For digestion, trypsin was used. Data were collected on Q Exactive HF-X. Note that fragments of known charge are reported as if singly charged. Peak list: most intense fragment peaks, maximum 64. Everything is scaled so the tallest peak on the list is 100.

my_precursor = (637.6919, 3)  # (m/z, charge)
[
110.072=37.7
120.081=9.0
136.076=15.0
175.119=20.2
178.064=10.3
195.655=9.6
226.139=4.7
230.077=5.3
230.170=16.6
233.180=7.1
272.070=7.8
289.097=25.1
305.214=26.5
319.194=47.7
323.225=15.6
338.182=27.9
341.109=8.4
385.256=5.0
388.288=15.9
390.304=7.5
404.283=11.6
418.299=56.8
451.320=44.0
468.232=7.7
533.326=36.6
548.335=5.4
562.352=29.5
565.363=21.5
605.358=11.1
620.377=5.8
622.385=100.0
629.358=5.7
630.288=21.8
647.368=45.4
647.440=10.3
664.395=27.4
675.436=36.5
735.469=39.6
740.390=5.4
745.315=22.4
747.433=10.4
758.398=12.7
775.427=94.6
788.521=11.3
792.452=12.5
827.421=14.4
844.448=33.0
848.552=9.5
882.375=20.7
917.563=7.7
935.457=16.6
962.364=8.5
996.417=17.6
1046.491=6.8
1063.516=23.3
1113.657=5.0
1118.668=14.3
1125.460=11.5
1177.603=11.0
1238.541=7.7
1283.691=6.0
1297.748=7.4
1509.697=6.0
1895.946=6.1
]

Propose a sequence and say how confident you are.
1) [TMTpro]-IDNQC[Carbamidomethyl]QLLGNK[TMTpro]: near certain

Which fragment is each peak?
  451.320 y1
  565.363 y2
  622.385 y3
  735.469 y4
  848.552 y5
  418.299 b1
  533.326 b2
  647.368 b3
  775.427 b4
  935.457 b5
  1063.516 b6
  548.335 y2-NH3
  605.358 y3-NH3
  629.358 b3-H2O
  758.398 b4-NH3
  1046.491 b6-NH3
  390.304 a1
  747.433 a4
  230.077 internal DN
  289.097 internal QC[Carbamidomethyl]
  305.214 tag ion

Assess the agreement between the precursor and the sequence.
Theoretical m/z 637.6920; mass error -0.1 ppm.